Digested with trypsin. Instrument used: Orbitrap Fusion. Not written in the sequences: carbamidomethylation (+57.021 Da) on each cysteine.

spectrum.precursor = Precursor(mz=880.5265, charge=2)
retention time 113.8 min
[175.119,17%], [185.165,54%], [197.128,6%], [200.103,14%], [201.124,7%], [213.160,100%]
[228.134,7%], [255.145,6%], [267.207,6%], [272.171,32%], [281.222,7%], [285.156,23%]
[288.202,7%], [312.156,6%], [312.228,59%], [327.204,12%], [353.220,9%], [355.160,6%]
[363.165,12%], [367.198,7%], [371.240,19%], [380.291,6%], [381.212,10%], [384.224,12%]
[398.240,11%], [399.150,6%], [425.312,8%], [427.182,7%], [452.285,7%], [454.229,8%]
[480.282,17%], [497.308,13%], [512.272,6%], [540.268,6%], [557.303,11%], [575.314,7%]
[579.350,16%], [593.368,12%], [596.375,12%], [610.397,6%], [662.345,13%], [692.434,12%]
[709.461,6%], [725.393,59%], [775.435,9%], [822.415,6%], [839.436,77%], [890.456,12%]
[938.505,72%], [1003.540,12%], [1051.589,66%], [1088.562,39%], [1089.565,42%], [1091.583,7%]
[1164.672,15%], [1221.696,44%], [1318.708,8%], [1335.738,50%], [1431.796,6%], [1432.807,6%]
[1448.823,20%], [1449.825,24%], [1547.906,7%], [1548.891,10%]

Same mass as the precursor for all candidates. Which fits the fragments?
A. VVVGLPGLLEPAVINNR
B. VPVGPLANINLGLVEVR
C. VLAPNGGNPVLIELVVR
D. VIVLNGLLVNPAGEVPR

Candidate D.

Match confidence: very strong
Fragment matches: {"175.119": "y1", "185.165": "a2", "197.128": "int VP", "213.160": "b2", "228.134": "int LN", "255.145": "y2-NH3", "272.171": "y2", "285.156": "int LNG", "312.228": "b3", "327.204": "int VLN", "355.160": "int PAGE", "371.240": "y3", "384.224": "int VLNG", "398.240": "int LNGL", "425.312": "b4", "454.229": "int PAGEV", "557.303": "y5", "579.350": "b6-NH3", "596.375": "b6", "692.434": "b7-NH3", "709.461": "b7", "725.393": "y7", "822.415": "y8-NH3", "839.436": "y8", "938.505": "y9", "1051.589": "y10", "1164.672": "y11", "1221.696": "y12", "1318.708": "y13-NH3", "1335.738": "y13", "1431.796": "y14-NH3", "1432.807": "y14-NH3 M+1", "1448.823": "y14", "1449.825": "y14 M+1"}
Further peaks fit a co-eluting peptide: AQYYPVSEVPEGDTVLDISGTELR [z=3] - b2 200.103, y2 288.202, b3 363.165, y5 575.314, y6 662.345, y7 775.435, y8 890.456, y9 1003.540